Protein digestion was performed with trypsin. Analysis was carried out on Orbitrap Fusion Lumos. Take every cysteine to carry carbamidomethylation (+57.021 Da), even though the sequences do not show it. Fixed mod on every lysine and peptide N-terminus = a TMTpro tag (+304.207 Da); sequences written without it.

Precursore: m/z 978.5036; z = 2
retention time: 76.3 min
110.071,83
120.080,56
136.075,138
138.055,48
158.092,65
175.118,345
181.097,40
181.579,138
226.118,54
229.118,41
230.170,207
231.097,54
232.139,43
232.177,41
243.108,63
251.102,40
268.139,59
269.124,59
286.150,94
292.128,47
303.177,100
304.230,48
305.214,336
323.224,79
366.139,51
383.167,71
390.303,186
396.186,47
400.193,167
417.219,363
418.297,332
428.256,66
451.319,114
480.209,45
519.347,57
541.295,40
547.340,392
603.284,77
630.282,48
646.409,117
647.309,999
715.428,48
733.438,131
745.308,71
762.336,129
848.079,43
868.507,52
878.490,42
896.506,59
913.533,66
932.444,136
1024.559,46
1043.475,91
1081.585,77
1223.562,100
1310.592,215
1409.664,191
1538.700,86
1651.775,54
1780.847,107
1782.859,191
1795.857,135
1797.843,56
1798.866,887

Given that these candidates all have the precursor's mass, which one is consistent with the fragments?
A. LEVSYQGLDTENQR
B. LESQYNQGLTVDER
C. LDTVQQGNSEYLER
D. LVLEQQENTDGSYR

Candidate A: LEVSYQGLDTENQR.

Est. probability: 0.99
Ion assignments: y1 at 175.118, y2 at 303.177, y3 at 417.219, y5 at 647.309, y6 at 762.336, y8 at 932.444, y10 at 1223.562, y11 at 1310.592, y12 at 1409.664, y13 at 1538.700, b1 at 418.297, b2 at 547.340, b3 at 646.409, b4 at 733.438, b5 at 896.506, b6 at 1024.559, b7 at 1081.585, y1-17 at 158.092, y2-17 at 286.150, y3-17 at 400.193, y5-17 at 630.282, y6-17 at 745.308, y9-17 at 1043.475, y10-18^2 at 603.284, b4-18 at 715.428, b5-18 at 878.490, a1 at 390.303, a2 at 519.347, a5 at 868.507, internal EV at 229.118, internal TE at 231.097, internal NQ at 243.108, internal SY at 251.102, internal YQ at 292.128, immonium Y at 136.075, cleaved tag at 305.214